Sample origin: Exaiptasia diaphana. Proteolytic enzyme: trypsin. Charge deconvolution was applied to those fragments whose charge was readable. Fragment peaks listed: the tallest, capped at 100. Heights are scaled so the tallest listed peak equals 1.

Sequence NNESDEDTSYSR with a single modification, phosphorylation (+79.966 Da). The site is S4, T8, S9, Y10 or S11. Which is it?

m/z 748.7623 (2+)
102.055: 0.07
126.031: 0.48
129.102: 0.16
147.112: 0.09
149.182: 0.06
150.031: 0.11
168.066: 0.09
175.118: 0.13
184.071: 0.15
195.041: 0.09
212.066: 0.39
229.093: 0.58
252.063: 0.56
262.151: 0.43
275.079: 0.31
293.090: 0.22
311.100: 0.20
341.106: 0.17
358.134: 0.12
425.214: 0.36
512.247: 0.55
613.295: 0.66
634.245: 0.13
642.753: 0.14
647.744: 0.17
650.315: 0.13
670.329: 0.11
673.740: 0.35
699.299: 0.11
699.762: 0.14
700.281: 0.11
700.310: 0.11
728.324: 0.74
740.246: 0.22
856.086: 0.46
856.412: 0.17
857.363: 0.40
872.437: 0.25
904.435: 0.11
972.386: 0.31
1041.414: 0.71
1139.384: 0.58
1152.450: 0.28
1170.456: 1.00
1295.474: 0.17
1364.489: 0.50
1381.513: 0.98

The modification sits at S4, so the peptide is NNES[Phospho]DEDTSYSR. Modification at S4 explains y5 at 613.295, y6 at 728.324 and y7 at 857.363; modification at T8 does not. Looking at y4 at 512.247, y5 at 613.295 and y6 at 728.324, the match is with S4, not with S9. The modification must be on S4, not on Y10, to fit y4 at 512.247, y5 at 613.295 and y6 at 728.324.

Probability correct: 0.99
What each peak is:
1170.456,y10-H3PO4
728.324,y6
1041.414,y9-H3PO4
613.295,y5
1139.384,y9
229.093,b2
512.247,y4
262.151,y2
857.363,y7
212.066,b2-NH3
425.214,y3
972.386,y8
740.246,parent-NH3 2+
341.106,b3-NH3
642.753,y11-H3PO4 2+
175.118,y1
358.134,b3
102.055,E immonium